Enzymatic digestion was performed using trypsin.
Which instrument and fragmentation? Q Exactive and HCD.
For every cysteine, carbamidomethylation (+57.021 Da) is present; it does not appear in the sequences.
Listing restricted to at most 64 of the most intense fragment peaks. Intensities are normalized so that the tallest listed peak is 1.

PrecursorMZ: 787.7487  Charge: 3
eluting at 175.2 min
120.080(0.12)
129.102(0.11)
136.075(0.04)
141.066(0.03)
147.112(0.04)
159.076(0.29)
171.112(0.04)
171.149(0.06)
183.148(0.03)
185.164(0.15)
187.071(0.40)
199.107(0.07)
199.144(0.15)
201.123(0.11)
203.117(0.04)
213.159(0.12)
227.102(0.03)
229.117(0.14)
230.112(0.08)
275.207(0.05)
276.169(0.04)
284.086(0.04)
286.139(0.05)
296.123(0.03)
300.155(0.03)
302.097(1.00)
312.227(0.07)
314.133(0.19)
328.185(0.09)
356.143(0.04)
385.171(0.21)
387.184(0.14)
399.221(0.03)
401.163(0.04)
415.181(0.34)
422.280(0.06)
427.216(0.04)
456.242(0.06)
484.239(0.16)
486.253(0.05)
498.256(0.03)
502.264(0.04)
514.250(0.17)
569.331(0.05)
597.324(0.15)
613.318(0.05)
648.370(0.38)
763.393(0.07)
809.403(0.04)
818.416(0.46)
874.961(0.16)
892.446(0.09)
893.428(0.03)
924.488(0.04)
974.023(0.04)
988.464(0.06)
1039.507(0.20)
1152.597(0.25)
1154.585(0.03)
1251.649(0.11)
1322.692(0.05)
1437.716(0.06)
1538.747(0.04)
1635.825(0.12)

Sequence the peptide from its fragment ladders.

With m/z 787.7487 and charge 3+, the precursor has a neutral mass of 2360.224 Da.

The y-ion series, read from the C-terminus, with a start of 19.018 (water plus a proton):
y1 147.112: +128.094 = K
y2 275.207: +128.095 = K
y3 422.280: +147.073 = F
y5 648.370: +226.090 = a mass that would fit E + P
y6 763.393: +115.023 = D
y7 892.446: +129.053 = E
y8 1039.507: +147.061 = F
y9 1152.597: +113.090 = L/I
y10 1251.649: +99.052 = V
y11 1322.692: +71.043 = A
y12 1437.716: +115.024 = D
y14 1635.825: +198.109 = a mass that would fit P + T
From the final y ion to the whole peptide (MH+): 725.41 = unidentified residues

Series: b; read from: N-terminus; start: a proton (1.007):
b(n) 187.071: +186.064 = a mass that would fit W, or A + D, or E + G
b(n) 302.097: +115.026 = D
b(n) 415.181: +113.084 = L/I
b(n) 514.250: +99.069 = V
b(n) 613.318: +99.068 = V

The complement of y 1635.825 lies 113.10 from b 613.318: L/I

So far the sequence reads [186.064]DLVVL[198.109]DAVLFED[226.090]FKK, with masses in place of the unread parts. Mass does not tell L from I, so L stands for either.

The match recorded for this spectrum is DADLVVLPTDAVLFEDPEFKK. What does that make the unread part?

DA accounts for the 186.064 gap (calc. 186.064).
PT accounts for the 198.109 gap (calc. 198.100).
PE accounts for the 226.090 gap (calc. 226.095).
Calculated mass 2360.215 Da; observed 2360.224 Da.

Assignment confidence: 99%
Identified fragments:
m/z 302.097: b3
m/z 818.416: y14++
m/z 187.071: b2
m/z 648.370: y5
m/z 415.181: b4
m/z 159.076: a2
m/z 1152.597: y9
m/z 385.171: internal-PTDA
m/z 1039.507: y8
m/z 314.133: internal-PTD
m/z 514.250: b5
m/z 484.239: internal-PTDAV
m/z 874.961: y15++
m/z 199.144: internal-VV
m/z 597.324: internal-PTDAVL
m/z 185.164: internal-LV-CO
m/z 229.117: internal-DL
m/z 387.184: a4
m/z 1635.825: y14
m/z 213.159: internal-LV
m/z 120.080: Imm-F
m/z 201.123: internal-DL-CO
m/z 1251.649: y10
m/z 129.102: y1-H2O
m/z 892.446: y7
m/z 328.185: internal-DLV
m/z 199.107: internal-PT
m/z 312.227: internal-LVV
m/z 763.393: y6
m/z 422.280: y3
m/z 171.149: internal-VV-CO
m/z 1437.716: y12
m/z 286.139: internal-DAV
m/z 486.253: a5
m/z 1322.692: y11
m/z 613.318: b6
m/z 275.207: y2
m/z 147.112: y1
m/z 276.169: internal-FK
m/z 284.086: b3-H2O
m/z 171.112: internal-AV
m/z 974.023: y17++
m/z 427.216: internal-LPTD
m/z 502.264: internal-PEFK
m/z 809.403: y14-H2O++
m/z 300.155: internal-ADL
m/z 399.221: internal-ADLV
m/z 227.102: internal-PE
m/z 296.123: internal-PTD-H2O